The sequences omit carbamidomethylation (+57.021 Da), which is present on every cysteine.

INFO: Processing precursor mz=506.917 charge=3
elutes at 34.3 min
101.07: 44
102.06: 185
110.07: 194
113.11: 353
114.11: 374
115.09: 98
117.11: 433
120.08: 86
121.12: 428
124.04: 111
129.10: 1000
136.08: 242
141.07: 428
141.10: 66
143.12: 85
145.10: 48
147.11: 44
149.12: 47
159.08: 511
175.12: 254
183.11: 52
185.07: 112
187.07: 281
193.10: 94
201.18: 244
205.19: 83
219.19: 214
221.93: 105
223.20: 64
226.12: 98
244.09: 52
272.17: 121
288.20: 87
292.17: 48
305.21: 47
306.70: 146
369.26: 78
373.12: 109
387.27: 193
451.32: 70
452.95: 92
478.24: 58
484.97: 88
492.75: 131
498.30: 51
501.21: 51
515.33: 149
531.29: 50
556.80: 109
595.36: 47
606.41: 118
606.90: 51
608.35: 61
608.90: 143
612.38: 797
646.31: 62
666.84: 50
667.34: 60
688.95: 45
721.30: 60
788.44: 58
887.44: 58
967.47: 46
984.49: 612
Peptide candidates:
1. GEGYKPCDPQVIR - 99%
Modified residues: only the fixed ones
Calculated mass: 1517.7297 Da
Explained intensity: 42%
Protein: Spectrin beta chain, non-erythrocytic 1 (SPTBN1, Q01082)
Protein positions: 598-610
Neutral mass: 1517.729 Da
Ions assigned: 175.12 -> y1, 288.20 -> y2, 387.27 -> y3, 515.33 -> y4, 612.38 -> y5, 306.70 -> y5++, 887.44 -> y7, 984.49 -> y8, 492.75 -> y8++, 556.80 -> y9++, 666.84 -> y11++, 187.07 -> b2, 244.09 -> b3, 369.26 -> y3-H2O, 498.30 -> y4-NH3, 595.36 -> y5-NH3, 967.47 -> y8-NH3, 159.08 -> a2, 373.12 -> internal PCD, 501.21 -> internal KPCD, 101.07 -> Imm-Q, 102.06 -> Imm-E, 136.08 -> Imm-Y, 667.34 -> y11++ isotope

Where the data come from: Biological source: Homo sapiens. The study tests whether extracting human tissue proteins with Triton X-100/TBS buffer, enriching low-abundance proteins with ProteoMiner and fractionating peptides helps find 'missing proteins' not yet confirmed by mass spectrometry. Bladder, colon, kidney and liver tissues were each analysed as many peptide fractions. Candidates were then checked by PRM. Conditions of this sample: material: kidney tissue; method: LC-MS/MS, Q Exactive HF. Fragmentation: HCD.